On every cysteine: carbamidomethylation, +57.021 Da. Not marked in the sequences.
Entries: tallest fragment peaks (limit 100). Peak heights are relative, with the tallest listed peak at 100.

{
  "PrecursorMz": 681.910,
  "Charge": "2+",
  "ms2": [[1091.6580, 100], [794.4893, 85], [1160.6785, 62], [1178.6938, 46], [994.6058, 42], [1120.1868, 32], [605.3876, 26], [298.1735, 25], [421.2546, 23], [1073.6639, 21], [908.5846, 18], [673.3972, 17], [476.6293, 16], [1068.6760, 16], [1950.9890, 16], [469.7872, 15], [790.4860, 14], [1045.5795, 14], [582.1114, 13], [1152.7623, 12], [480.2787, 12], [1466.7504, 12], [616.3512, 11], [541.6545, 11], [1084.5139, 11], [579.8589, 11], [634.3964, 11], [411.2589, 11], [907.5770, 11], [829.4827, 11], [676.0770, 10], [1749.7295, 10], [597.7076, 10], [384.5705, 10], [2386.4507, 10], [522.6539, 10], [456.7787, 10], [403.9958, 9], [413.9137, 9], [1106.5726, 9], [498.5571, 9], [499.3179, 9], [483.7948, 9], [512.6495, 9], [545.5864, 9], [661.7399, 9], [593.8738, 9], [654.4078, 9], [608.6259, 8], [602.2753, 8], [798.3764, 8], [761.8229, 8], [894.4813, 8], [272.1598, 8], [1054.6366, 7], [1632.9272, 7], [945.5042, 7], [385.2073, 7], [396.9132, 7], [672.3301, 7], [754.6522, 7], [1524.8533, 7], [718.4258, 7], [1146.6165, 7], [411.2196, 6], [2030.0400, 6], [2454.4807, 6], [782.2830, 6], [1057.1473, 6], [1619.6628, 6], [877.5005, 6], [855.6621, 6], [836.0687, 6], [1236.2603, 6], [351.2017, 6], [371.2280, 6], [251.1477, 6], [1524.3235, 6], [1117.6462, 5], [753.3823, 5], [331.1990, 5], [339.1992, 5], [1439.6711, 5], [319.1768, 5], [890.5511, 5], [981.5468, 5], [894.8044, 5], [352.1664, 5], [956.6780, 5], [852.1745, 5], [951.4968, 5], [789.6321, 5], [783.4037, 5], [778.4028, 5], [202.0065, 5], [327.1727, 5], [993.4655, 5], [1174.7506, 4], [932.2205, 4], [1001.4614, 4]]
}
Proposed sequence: LASPSLLFIFVR
Confidence: secure
Calculated monoisotopic mass: 1361.8071 Da; Matched intensity: 38%; Backbone bonds with an ion: 7 of 11; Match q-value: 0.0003; Protein: Eukaryotic translation initiation factor 4 gamma 1 (Eif4g1, Q6NZJ6); Taxon: Mus musculus; Measured neutral mass: 1361.805 Da; Termini: one end was not made by the enzyme
Identified fragments:
1091.6580,y9
794.4893,y6
1160.6785,y10-18
1178.6938,y10
994.6058,y8
298.1735,internal PSL
421.2546,y3
673.3972,p-17(2+)
411.2589,internal PSLL
907.5770,y7
829.4827,b8
272.1598,b3
385.2073,internal SPSL
351.2017,b4-18
890.5511,y7-17

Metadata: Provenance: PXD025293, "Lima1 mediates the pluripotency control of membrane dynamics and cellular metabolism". Sampled organism(s): Mus musculus. Sample conditions: treatment: proximity-dependent biotinylation of Lima1 interactors; extract: anti-biotin antibody enrichment of biotinylated peptides. The digestion used trypsin. The experiment used timsTOF Pro as its mass spectrometer. The peak lists were processed by MaxQuant, which moves fragments of known charge to their 1+ m/z.